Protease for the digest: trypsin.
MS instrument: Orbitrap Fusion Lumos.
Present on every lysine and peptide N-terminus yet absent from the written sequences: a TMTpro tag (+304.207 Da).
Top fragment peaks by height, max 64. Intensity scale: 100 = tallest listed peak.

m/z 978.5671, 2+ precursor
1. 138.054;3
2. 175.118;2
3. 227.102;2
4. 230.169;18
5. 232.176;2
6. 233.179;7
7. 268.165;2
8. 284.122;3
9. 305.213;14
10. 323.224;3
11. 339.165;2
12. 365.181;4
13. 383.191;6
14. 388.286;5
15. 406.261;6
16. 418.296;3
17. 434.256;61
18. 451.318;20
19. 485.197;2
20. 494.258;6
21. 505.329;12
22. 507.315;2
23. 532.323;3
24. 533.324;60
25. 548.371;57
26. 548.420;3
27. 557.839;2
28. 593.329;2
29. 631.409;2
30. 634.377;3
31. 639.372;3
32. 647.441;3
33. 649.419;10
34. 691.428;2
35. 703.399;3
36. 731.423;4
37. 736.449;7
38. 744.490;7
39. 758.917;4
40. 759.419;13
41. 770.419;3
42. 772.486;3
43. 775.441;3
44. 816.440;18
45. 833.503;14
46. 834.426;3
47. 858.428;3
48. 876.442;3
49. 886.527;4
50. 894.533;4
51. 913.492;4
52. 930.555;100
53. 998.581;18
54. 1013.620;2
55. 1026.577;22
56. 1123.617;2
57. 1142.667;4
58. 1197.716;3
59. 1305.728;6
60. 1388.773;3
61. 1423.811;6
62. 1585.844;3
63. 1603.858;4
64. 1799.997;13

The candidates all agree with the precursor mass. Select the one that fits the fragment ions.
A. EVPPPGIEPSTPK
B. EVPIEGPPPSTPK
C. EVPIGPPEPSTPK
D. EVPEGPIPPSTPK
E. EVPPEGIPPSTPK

Chosen: D (EVPEGPIPPSTPK). Matching the b and y ions to the spectrum gives 9 for A, 11 for B, 9 for C, 14 for D and 12 for E.

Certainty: very high
Labelled peaks: PE internal 227.102; GPI internal 268.165; PEG internal 284.122; tag ion 305.213; VPEG internal 383.191; a1+ 406.261; b1+ 434.256; y1+ 451.318; PEGPI internal 494.258; a2+ 505.329; b2+ 533.324; y2+ 548.371; PIPPST internal 593.329; y3-H2O+ 631.409; y3+ 649.419; y11-H2O++ 703.399; a4+ 731.423; y4+ 736.449; b4+ 759.419; b5+ 816.440; y5+ 833.503; b6+ 913.492; y6+ 930.555; a7+ 998.581; b7+ 1026.577; y9+ 1197.716; y11+ 1423.811